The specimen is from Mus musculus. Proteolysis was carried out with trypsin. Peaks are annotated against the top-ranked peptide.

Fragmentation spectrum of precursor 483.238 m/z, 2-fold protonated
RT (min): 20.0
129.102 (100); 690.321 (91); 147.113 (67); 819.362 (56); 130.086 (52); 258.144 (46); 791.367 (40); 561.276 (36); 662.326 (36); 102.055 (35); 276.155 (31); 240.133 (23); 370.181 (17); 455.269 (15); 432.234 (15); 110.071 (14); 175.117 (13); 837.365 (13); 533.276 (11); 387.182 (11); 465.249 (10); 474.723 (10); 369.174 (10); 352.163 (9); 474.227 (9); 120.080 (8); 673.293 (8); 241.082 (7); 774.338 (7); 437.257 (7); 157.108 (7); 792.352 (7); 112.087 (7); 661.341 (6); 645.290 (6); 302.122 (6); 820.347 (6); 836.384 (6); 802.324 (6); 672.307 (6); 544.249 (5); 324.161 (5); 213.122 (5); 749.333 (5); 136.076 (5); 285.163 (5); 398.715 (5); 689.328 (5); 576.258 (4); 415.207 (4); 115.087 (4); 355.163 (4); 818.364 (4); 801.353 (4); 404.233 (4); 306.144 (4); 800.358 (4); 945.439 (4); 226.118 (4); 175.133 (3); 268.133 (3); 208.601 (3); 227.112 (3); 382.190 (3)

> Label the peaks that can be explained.
102.055 -> immonium E, 112.087 -> immonium R-NH3, 120.080 -> immonium F, 129.102 -> y1-H2O, 130.086 -> y1-NH3, 147.113 -> y1, 258.144 -> y2-H2O, 276.155 -> y2, 285.163 -> b2, 415.207 -> b3-NH3, 432.234 -> b3, 474.227 -> parent-H2O(2+), 474.723 -> parent-NH3(2+), 544.249 -> b4-NH3, 561.276 -> b4, 662.326 -> a5, 672.307 -> b5-H2O, 673.293 -> b5-NH3, 690.321 -> b5, 791.367 -> a6, 801.353 -> b6-H2O, 819.362 -> b6

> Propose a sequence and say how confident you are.
RQFEEEK
Match probability: 95%

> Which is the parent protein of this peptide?
Septin-7 (Septin7, O55131), residues 401 to 407.

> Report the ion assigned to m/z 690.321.
You are looking at b5 at m/z 690.321, which corresponds to the first 5 residues (RQFEE), charge 1+.

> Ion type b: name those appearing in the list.
b2, b3, b4, b5 and b6.

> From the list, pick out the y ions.
y1 and y2.